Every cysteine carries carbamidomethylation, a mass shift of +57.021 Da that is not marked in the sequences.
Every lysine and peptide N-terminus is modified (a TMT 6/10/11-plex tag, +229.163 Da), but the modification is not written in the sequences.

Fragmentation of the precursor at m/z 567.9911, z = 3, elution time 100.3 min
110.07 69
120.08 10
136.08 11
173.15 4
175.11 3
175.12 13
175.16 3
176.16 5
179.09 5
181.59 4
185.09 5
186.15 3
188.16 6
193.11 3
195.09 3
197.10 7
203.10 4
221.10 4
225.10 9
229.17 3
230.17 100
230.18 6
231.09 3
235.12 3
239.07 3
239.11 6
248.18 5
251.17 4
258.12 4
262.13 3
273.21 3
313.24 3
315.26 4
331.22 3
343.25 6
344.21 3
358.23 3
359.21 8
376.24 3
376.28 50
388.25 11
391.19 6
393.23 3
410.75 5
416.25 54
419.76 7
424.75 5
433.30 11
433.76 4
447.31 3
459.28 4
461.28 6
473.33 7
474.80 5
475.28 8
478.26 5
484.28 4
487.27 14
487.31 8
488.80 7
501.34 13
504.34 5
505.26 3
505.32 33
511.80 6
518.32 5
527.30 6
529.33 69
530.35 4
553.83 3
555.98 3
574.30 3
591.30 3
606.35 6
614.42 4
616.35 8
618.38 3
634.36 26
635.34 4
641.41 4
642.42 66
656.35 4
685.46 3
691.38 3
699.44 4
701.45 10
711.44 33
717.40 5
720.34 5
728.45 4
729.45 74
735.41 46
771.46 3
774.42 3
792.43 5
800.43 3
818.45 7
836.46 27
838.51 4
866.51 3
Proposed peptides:
- WILSHTTEEK, near certain
Modified residues: only the fixed ones
Elemental formula: C72[13C]8H126N16[15N]2O22
Calculated monoisotopic mass: 1700.9503 Da
Error: +0.7 ppm
Explained intensity: 72%
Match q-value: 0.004
Specificity: one end was not made by the enzyme
Stretches of unproven order: none
Fragment matches:
m/z 376.28: y1
m/z 505.32: y2
m/z 634.36: y3
m/z 735.41: y4
m/z 836.46: y5
m/z 416.25: b1
m/z 529.33: b2
m/z 642.42: b3
m/z 729.45: b4
m/z 866.51: b5
m/z 433.76: b5^2
m/z 484.28: b6^2
m/z 487.31: y2-18
m/z 616.35: y3-18
m/z 717.40: y4-18
m/z 818.45: y5-18
m/z 478.26: y6-18^2
m/z 635.34: y9-17^2
m/z 711.44: b4-18
m/z 424.75: b5-18^2
m/z 475.28: b6-18^2
m/z 388.25: a1
m/z 501.34: a2
m/z 614.42: a3
m/z 701.45: a4
m/z 838.51: a5
m/z 175.11: TT-28 internal
m/z 185.09: TT-18 internal
m/z 197.10: SH-28 internal
m/z 203.10: TT internal
m/z 221.10: HT-18 internal
m/z 225.10: SH internal
m/z 239.11: HT internal
m/z 110.07: Imm-H
m/z 230.17: intact tag

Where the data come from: In terms of species, the sample is from Sus scrofa domesticus. Experimental condition: material: lung tissue; tmt mix: control and hydrogen sulfide inhalation lung samples; fraction: fraction 4. Protein digestion was performed with trypsin. The measurements used Orbitrap Fusion Lumos as the mass spectrometer and HCD for fragmentation.